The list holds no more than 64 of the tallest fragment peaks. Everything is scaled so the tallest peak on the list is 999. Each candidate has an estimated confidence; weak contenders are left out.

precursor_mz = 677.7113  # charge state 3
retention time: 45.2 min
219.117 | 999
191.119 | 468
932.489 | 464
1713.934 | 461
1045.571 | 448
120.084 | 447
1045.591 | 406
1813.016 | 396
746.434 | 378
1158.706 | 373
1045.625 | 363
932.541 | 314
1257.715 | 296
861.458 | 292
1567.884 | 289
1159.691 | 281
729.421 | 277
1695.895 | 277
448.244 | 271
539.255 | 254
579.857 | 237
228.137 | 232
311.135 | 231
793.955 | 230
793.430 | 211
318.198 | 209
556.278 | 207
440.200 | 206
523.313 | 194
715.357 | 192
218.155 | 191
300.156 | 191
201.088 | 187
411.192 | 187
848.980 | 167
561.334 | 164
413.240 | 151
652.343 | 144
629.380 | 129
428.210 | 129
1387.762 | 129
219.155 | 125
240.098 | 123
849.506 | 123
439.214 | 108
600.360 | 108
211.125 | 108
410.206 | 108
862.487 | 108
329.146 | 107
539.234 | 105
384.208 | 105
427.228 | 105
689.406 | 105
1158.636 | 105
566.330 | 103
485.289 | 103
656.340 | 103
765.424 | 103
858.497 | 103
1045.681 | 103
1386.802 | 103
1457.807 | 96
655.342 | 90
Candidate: AFVQQAEVILADGKLTEAK (confidence 0.99)
Mods: none | Molecular formula: C91H151N23O29 | Theoretical neutral mass: 2030.1048 Da | Observed mass: 2030.112 Da | Stretches of unproven order: A1-F2, T16-E17, A18-K19
Annotated peaks:
120.084  imm F
191.119  a(2)
201.088  int AE
218.155  y(2)
219.117  b(2)
228.137  int VQ
300.156  int AEV
311.135  int QAE-H2O
329.146  int QAE
413.240  int AEVI
427.228  int VQQA
448.244  y(4)
523.313  y(10)²⁺
556.278  b(5)-H2O
561.334  y(5)
579.857  y(11)²⁺
629.380  y(12)²⁺
689.406  y(6)
729.421  y(14)²⁺
746.434  y(7)
793.430  y(15)²⁺
848.980  y(16)-NH3²⁺
861.458  y(8)
932.489  y(9)
1045.591  y(10)
1158.706  y(11)
1159.691  y(11) iso1
1257.715  y(12)
1386.802  y(13)
1457.807  y(14)
1567.884  y(15)-H2O
1695.895  y(16)-H2O
1713.934  y(16)
1813.016  y(17)

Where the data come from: The study covers Arabidopsis thaliana and Zea mays. Cleavage enzyme: trypsin. The mass spectrometer used for acquisition was TripleTOF 5600.